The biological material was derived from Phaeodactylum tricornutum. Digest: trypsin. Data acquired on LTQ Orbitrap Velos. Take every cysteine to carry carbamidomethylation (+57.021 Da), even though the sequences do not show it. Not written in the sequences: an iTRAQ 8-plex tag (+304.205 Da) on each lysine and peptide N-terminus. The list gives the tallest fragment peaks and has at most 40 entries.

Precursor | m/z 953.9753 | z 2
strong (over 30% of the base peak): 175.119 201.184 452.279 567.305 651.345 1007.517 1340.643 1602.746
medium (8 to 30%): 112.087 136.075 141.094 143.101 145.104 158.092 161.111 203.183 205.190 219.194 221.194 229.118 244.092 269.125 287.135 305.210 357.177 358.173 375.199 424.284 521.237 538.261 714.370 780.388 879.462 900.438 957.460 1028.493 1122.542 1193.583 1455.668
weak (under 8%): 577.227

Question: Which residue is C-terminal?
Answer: Arginine, written R.

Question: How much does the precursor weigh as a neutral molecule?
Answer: 1905.936 Da; that is (m/z − 1.00728) times 2.

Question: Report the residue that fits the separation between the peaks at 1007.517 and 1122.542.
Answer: The distance between the peaks is 115.025, which fits the residue mass of aspartate (D), 115.027.

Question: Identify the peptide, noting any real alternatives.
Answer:
1. FN(deam)FADGAVELYAER, almost certain, 99%

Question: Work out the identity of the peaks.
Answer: y9 1007.517 | y1 175.119 | b2 567.305 | y12 1340.643 | y5 651.345 | b1 452.279 | y13 1455.668 | immonium Y 136.075 | cleaved tag 305.210 | b7 1028.493 | y11 1193.583 | y10 1122.542 | a1 424.284 | y3 375.199 | y4 538.261 | b5 900.438 | b3 714.370 | internal GAVE 357.177 | y1-NH3 158.092 | b6 957.460 | immonium R-NH3 112.087 | y2-NH3 287.135 | internal VE 229.118 | y4-NH3 521.237 | y3-NH3 358.173 | internal ADG 244.092 | y6 780.388 | y7 879.462

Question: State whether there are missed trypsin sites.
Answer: Zero.

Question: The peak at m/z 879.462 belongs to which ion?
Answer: The signal at m/z 879.462 corresponds to y7, namely the last 7 residues (VELYAER), charge 1+.